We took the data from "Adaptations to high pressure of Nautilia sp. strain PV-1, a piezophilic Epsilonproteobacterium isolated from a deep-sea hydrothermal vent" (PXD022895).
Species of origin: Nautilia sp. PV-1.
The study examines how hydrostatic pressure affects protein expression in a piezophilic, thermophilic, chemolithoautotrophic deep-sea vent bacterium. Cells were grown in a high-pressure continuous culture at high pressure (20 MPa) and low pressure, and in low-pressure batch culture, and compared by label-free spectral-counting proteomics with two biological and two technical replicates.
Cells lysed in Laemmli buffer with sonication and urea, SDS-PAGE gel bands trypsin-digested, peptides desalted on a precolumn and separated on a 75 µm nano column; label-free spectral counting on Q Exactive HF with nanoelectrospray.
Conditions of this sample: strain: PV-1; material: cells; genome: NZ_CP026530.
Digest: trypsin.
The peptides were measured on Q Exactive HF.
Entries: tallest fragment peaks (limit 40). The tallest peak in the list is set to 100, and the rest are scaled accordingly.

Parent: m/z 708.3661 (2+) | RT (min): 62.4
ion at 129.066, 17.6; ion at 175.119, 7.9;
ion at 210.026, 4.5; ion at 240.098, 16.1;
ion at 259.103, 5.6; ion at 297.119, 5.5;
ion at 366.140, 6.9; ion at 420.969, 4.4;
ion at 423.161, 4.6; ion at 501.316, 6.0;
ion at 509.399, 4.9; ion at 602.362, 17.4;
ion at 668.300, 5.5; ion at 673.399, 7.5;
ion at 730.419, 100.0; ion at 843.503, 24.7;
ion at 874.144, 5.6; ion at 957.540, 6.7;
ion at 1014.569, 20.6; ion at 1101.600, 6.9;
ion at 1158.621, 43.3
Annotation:
  175.119 y1
  501.316 y4
  602.362 y5
  673.399 y6
  730.419 y7
  843.503 y8
  957.540 y9
  1014.569 y10
  1101.600 y11
  1158.621 y12
  240.098 b2-H2O
  297.119 b3-H2O
  668.300 b7-H2O
  129.066 GA internal
  259.103 SGN internal
Peptide: EQGSGNIGATNVLR
ID confidence: secure
Modifications: none; Molecular formula: C57H98N20O22; Error: +0.8 ppm; Backbone bonds with an ion: 10 of 13; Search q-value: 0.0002